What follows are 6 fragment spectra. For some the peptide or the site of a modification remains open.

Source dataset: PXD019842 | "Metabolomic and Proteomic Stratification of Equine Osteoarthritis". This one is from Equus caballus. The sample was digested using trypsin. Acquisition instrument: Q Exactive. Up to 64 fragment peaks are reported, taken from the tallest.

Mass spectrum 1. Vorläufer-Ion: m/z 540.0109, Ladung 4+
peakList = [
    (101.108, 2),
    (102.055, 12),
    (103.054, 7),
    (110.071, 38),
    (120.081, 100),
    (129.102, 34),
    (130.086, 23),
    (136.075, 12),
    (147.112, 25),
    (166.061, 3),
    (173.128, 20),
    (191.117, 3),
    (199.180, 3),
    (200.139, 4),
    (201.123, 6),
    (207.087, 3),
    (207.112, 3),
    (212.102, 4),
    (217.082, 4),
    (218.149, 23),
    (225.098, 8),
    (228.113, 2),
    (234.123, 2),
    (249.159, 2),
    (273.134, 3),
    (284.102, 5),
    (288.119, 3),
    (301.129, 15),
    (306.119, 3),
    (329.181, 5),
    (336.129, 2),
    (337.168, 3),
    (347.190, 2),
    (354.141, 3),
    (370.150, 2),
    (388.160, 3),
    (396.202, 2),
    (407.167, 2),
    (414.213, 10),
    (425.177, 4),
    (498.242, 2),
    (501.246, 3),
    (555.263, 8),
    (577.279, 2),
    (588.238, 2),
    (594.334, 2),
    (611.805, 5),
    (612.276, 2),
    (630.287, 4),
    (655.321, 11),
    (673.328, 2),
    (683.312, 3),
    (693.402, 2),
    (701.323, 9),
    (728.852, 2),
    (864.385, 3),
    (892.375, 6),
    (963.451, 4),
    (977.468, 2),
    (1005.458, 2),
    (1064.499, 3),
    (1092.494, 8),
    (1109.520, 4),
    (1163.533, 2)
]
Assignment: LYHSEAFSINFRDTEEAK (confidence 0.99)
Error: -1.4 ppm
Assignments:
147.112: y1
218.149: y2
347.190: y3
577.279: y5
498.242: y8++
1109.520: y9
555.263: y9++
611.805: y10++
728.852: y12++
414.213: b3
501.246: b4
630.287: b5
701.323: b6
129.102: y1-H2O
130.086: y1-NH3
200.139: y2-H2O
201.123: y2-NH3
329.181: y3-H2O
977.468: y8-H2O
1092.494: y9-NH3
396.202: b3-H2O
612.276: b5-H2O
683.312: b6-H2O
249.159: a2
673.328: a6
207.087: internal-HS-H2O
217.082: internal-SE
225.098: internal-HS
273.134: internal-YH-CO
288.119: internal-SEA
301.129: internal-YH
336.129: internal-HSE-H2O
354.141: internal-HSE
370.150: internal-YHS-H2O
388.160: internal-YHS
425.177: internal-HSEA
101.108: immonium K
102.055: immonium E
110.071: immonium H
120.081: immonium F
136.075: immonium Y

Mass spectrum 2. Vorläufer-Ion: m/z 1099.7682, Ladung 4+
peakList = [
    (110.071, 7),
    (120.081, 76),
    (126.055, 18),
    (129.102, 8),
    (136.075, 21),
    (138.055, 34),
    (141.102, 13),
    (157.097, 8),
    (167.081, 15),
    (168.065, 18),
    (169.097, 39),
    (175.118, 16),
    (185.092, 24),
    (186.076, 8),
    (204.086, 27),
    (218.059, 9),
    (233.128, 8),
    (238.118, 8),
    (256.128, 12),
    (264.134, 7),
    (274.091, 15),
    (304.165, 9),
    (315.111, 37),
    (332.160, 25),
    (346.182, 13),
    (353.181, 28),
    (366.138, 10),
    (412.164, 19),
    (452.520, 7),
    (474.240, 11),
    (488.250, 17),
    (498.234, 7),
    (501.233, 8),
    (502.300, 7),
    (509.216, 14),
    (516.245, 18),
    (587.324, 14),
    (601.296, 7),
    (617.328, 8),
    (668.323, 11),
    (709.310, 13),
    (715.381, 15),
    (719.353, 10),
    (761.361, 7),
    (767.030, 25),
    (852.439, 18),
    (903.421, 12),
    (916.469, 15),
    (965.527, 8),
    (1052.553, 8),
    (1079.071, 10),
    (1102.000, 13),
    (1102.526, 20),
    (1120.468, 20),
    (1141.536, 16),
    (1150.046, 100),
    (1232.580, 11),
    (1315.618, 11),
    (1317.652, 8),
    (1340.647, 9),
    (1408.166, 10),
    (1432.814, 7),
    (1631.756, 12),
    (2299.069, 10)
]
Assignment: C[+57.0215]GPPPPIDNGDITTFPSPAYPPGSTVEYQC[+57.0215]QSLHQLQGNR (confidence 0.90)
Error: +2.6 ppm
Assignments:
175.118: y1
346.182: y3
474.240: y4
587.324: y5
715.381: y6
852.439: y7
965.527: y8
1052.553: y9
1340.647: y11
1631.756: y13
2299.069: y20
1150.046: y20++
767.030: y20+++
1315.618: y23++
218.059: b2
315.111: b3
412.164: b4
509.216: b5
719.353: b7
1120.468: b11
1141.536: y20-NH3++
141.102: internal-PA-CO
157.097: internal-PS-CO
167.081: internal-PS-H2O
169.097: internal-PA
185.092: internal-PS
238.118: internal-SPA-H2O
256.128: internal-SPA
332.160: internal-FPS
353.181: internal-PSPA
502.300: internal-PPPPI
516.245: internal-PSPAY
617.328: internal-PPPPID
110.071: immonium H
120.081: immonium F
136.075: immonium Y

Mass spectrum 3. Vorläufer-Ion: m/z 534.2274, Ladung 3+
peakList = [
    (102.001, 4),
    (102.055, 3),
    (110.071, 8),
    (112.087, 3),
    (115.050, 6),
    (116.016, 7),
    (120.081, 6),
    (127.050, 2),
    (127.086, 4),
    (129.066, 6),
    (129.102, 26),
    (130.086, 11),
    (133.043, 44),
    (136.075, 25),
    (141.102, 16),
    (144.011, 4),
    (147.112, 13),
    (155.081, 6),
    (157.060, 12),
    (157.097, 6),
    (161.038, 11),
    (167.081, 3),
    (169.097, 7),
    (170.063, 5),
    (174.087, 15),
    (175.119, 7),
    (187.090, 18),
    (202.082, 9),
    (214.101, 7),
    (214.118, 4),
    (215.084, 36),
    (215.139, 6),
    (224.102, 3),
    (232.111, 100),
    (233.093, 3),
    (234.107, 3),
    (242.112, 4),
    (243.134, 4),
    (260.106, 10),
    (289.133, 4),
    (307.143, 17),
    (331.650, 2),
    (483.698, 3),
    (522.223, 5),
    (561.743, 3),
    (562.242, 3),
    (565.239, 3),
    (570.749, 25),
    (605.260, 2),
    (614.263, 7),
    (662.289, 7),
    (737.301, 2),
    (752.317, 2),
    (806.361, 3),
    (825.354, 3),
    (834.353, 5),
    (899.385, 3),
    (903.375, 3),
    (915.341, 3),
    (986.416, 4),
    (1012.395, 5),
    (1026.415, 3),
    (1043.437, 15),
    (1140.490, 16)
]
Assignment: C[+57.0215]VNSPGSFRC[+57.0215]EC[+57.0215]K (confidence 0.99)
Error: +0.7 ppm
Assignments:
147.112: y1
307.143: y2
752.317: y5
899.385: y6
986.416: y7
1043.437: y8
522.223: y8++
1140.490: y9
570.749: y9++
614.263: y10++
260.106: b2
129.102: y1-H2O
130.086: y1-NH3
289.133: y2-H2O
1026.415: y8-NH3
561.743: y9-H2O++
605.260: y10-H2O++
133.043: a1
232.111: a2
127.086: internal-PG-CO
155.081: internal-PG
174.087: internal-NS-CO
202.082: internal-NS
214.118: internal-VN
224.102: internal-SPG-H2O
242.112: internal-SPG
102.055: immonium E
112.087: immonium R-NH3
120.081: immonium F
562.242: y9-H2O++ isotope

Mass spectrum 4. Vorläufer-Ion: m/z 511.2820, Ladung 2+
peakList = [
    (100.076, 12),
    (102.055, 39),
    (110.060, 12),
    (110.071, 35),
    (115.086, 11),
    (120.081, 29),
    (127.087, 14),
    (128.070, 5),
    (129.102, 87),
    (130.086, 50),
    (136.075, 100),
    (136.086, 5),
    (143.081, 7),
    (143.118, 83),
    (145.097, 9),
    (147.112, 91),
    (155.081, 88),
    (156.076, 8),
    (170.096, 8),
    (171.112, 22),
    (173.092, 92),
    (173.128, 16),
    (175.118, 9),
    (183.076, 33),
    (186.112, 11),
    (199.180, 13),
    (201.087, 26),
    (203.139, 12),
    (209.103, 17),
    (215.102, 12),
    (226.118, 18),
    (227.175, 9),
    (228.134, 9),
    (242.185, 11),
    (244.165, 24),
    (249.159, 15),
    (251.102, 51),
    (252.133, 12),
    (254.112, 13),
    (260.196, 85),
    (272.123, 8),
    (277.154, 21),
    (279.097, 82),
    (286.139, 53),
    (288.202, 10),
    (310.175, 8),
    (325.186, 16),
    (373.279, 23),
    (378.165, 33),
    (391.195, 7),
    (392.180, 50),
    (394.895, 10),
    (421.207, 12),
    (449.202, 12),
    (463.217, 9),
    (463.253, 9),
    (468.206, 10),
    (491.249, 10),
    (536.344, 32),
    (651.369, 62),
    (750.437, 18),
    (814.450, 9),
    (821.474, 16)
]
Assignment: EAAVDYLLK (confidence 0.99)
Error: +0.3 ppm
Assignments:
147.112: y1
260.196: y2
373.279: y3
536.344: y4
651.369: y5
750.437: y6
821.474: y7
201.087: b2
272.123: b3
129.102: y1-H2O
130.086: y1-NH3
242.185: y2-H2O
183.076: b2-H2O
254.112: b3-H2O
468.206: b5-H2O
102.055: a1
173.092: a2
115.086: internal-AA-CO
143.081: internal-AA
143.118: internal-AV-CO
171.112: internal-AV
199.180: internal-LL-CO
215.102: internal-VD
227.175: internal-LL
249.159: internal-YL-CO
251.102: internal-DY-CO
277.154: internal-YL
279.097: internal-DY
286.139: internal-AVD
378.165: internal-VDY
392.180: internal-DYL
449.202: internal-AVDY
491.249: internal-VDYL
136.075: immonium Y

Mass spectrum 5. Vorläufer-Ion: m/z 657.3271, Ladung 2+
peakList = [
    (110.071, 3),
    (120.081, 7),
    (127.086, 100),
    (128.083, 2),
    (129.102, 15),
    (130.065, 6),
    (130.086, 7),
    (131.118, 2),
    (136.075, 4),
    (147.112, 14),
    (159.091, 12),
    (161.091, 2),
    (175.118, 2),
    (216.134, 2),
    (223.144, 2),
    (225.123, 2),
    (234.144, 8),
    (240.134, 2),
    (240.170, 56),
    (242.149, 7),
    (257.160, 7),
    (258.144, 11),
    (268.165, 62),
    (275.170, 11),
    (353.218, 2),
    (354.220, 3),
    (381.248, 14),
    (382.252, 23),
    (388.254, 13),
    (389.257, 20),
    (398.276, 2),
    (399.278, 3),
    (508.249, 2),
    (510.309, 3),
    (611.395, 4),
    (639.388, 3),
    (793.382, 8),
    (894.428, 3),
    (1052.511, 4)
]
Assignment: TSYRIGDTWSK (confidence 0.90)
Error: -1.2 ppm
Assignments:
147.112: y1
234.144: y2
508.249: b4
793.382: b7
894.428: b8
129.102: y1-H2O
130.086: y1-NH3
216.134: y2-H2O
161.091: a2
136.075: immonium Y
159.091: immonium W

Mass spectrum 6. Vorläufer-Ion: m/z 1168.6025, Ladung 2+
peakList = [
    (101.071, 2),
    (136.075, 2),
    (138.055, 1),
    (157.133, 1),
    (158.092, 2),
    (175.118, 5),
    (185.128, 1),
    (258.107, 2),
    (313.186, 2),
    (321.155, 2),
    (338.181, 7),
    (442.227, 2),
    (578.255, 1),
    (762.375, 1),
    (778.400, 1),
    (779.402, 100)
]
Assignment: HLYAFFPRPHGDMHSLVRR (confidence 0.35)
Assignments:
175.118: y1
779.402: b6
158.092: y1-NH3
338.181: internal-HSL
136.075: immonium Y